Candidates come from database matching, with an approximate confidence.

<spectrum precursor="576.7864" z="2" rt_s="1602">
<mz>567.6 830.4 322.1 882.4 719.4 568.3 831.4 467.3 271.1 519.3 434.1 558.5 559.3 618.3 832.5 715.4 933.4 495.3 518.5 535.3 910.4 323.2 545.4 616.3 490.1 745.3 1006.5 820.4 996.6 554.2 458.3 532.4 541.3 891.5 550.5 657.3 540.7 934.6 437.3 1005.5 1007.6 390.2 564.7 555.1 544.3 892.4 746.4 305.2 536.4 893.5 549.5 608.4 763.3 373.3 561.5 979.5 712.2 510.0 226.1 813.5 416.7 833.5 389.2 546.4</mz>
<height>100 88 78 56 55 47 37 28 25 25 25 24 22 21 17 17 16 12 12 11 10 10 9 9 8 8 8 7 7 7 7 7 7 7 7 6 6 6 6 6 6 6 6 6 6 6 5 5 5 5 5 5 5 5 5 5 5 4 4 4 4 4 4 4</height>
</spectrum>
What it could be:
* [+57.0215]-VNYTVENTR: 80%
Assigned peaks:
- precursor-H2O++, 567.6
- y7, 882.4
- y6, 719.4
- b2, 271.1
- y4, 519.3
- b3, 434.1
- y5, 618.3
- b4, 535.3
- b5-H2O, 616.3
- b6-H2O, 745.3
- y8, 996.6
- y3, 390.2
- b4 isotope, 536.4
- b6, 763.3
- y3-NH3, 373.3
- y8-NH3, 979.5

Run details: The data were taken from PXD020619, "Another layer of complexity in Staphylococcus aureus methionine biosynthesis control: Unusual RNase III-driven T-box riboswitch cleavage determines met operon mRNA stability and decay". Species sampled: Staphylococcus aureus subsp. aureus str. Newman. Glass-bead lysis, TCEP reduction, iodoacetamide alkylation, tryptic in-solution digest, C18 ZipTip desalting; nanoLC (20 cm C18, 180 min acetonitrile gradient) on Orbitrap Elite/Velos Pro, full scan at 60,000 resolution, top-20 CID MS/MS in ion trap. Conditions of this sample: strain: Newman; material: cells; medium: chemically defined medium without methionine; treatment: methionine addition after methionine deprivation; dose: 10 mM methionine; time: 60 min after methionine addition; method: Orbitrap Elite, label-free. Enzyme: trypsin. Dissociation method: CID. Fragments were measured at unit resolution, so match them within 0.5 m/z.